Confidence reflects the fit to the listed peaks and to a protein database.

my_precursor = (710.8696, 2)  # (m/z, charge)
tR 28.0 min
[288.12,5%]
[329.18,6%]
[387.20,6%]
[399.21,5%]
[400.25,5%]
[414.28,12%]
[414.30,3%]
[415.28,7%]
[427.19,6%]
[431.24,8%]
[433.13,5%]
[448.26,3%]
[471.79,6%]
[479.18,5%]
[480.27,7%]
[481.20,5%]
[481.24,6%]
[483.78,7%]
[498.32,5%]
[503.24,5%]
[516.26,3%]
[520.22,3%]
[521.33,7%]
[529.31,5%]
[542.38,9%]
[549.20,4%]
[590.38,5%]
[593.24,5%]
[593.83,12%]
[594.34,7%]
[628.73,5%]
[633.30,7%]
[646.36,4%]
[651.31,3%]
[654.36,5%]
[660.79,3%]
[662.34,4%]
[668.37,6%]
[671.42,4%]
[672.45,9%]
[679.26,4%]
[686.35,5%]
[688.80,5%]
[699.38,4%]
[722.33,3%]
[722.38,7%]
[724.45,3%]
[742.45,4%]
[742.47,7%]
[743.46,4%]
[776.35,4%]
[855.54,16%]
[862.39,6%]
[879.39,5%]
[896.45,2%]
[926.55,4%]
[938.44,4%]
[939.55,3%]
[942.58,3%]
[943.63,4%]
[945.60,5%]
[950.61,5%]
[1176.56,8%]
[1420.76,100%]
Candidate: SFEDSLAEKPAVK
Assignment confidence: good
Mods: none
Formula: C63H101N15O22
Matched intensity: 42%
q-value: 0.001
Measured neutral mass: 1419.725 Da
Residues the ladder does not order: S1-F2, P10-K13
Fragment assignments: y4 414.28; y9²⁺ 471.79; b4 479.18; y10²⁺ 529.31; y5 542.38; y11²⁺ 593.83; y6 671.42; y7-H2O 724.45; y7 742.45; y8 855.54; b8 879.39; y9 942.58; precursor 1420.76

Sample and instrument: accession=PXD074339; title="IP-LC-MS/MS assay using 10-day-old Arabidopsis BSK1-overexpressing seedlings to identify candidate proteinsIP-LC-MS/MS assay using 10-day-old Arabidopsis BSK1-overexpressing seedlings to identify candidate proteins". Origin (species): Arabidopsis thaliana. Sample conditions: material: seedlings; time: 10 days; extract: anti-GFP immunoprecipitation. The digest was prepared with trypsin. Fragmentation was carried out by CID, with timsTOF Pro as the instrument.